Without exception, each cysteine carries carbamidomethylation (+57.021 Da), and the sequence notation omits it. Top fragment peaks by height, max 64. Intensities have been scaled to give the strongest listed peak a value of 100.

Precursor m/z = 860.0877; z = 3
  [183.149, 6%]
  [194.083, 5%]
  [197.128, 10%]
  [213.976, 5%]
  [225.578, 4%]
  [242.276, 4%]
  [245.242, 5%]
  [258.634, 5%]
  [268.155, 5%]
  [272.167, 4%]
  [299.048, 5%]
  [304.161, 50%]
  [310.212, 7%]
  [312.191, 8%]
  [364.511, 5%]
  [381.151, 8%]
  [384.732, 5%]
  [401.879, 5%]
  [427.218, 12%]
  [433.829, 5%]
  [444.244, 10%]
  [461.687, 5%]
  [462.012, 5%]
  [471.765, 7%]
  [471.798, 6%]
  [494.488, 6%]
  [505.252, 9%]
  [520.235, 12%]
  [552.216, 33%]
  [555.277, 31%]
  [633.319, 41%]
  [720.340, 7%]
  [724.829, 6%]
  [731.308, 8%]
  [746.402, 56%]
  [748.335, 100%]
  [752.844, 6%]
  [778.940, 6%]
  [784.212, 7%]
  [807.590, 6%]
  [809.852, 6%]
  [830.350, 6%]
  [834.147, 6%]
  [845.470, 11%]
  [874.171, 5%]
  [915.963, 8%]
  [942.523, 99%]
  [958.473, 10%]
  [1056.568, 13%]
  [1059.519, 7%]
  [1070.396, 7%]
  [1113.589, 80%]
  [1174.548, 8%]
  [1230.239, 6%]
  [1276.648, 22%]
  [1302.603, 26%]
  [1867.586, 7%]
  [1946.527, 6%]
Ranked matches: {"DQHGNPVPLTDQYGNPVILTDER": "almost certain, 99%"}
Modified residues: none; Calculated mass: 2577.2459 Da; Precursor error: -1.8 ppm; Bond coverage: 15 of 22; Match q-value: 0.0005; Precursor neutral mass: 2577.241 Da; Residues whose order the peaks leave open: D1-H3, G4-N5, P6-V7, P8-L9, T20-D21, E22-R23
Annotated peaks:
304.161: y2
520.235: y4
633.319: y5
746.402: y6
845.470: y7
942.523: y8
471.765: y8^2
1056.568: y9
1113.589: y10
1276.648: y11
915.963: y16^2
381.151: b3
552.216: b5
748.335: b7
958.473: b9
1059.519: b10
1174.548: b11
1302.603: b12
731.308: b7-NH3
724.829: b13-NH3^2
752.844: b14-H2O^2
720.340: a7
197.128: internal PV
310.212: internal VPL
312.191: internal PLT
427.218: internal PLTD
555.277: internal PLTDQ

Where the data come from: The sample was taken from Glycine max. Conditions of this sample: material: seed (soy ingredient); extract: Tris-HCl urea DTT PVPP buffer, tryptic digest. Enzyme used for proteolysis: trypsin. Acquired on Q Exactive with HCD.